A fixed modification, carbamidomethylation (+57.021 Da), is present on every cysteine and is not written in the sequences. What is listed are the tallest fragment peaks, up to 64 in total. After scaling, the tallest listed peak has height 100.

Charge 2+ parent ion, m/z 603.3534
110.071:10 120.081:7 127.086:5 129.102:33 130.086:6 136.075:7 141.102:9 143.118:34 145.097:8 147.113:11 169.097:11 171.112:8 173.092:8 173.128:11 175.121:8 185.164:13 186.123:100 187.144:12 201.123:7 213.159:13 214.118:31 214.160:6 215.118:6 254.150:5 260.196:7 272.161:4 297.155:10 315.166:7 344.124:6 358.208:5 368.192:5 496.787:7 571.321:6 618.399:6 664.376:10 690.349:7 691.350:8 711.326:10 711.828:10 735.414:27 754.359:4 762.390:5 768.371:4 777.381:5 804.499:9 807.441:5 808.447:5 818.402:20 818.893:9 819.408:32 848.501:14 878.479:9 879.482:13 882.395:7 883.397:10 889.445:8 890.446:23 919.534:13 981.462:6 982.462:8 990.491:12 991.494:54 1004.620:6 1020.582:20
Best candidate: GKTAIAALAAYR
Conf.: confident
Could also be: none found
Formula: C54H92N16O15; Mass error: -0.5 ppm; Cleavages seen: 6 of 11; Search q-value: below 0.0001; Neutral mass: 1204.692 Da
Peaks accounted for:
110.071 10 unknown
120.081 7 unknown
127.086 5 unknown
129.102 33 unknown
130.086 6 unknown
136.075 7 Y immonium
141.102 9 unknown
143.118 34 unknown
145.097 8 unknown
147.113 11 unknown
169.097 11 b2-17
171.112 8 unknown
173.092 8 unknown
173.128 11 unknown
175.121 8 y1
185.164 13 unknown
186.123 100 b2
187.144 12 unknown
201.123 7 unknown
213.159 13 unknown
214.118 31 unknown
214.160 6 unknown
215.118 6 unknown
254.150 5 unknown
260.196 7 unknown
272.161 4 unknown
297.155 10 unknown
315.166 7 unknown
344.124 6 unknown
358.208 5 b4
368.192 5 unknown
496.787 7 unknown
571.321 6 unknown
618.399 6 unknown
664.376 10 y6
690.349 7 unknown
691.350 8 unknown
711.326 10 unknown
711.828 10 unknown
735.414 27 y7
754.359 4 unknown
762.390 5 unknown
768.371 4 unknown
777.381 5 unknown
804.499 9 unknown
807.441 5 unknown
808.447 5 unknown
818.402 20 unknown
818.893 9 unknown
819.408 32 unknown
848.501 14 y8
878.479 9 unknown
879.482 13 unknown
882.395 7 unknown
883.397 10 unknown
889.445 8 unknown
890.446 23 unknown
919.534 13 y9
981.462 6 unknown
982.462 8 unknown
990.491 12 unknown
991.494 54 unknown
1004.620 6 unknown
1020.582 20 y10
Likely co-fragmented peptide: NVTAGASPMDIK (2+, m/z 602.30): 147.113 y1, 214.118 b2, 260.196 y2, 315.166 b3, 690.349 y6, 818.402 y8, 889.445 y9, 990.491 y10

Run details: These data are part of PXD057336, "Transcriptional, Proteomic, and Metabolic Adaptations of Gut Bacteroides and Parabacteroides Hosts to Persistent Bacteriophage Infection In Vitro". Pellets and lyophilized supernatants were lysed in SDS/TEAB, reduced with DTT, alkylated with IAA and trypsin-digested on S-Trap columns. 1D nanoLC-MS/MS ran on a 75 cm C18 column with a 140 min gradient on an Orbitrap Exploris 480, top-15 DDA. The digestion used trypsin. Precursors were fragmented using HCD; instrument: Orbitrap Exploris 480.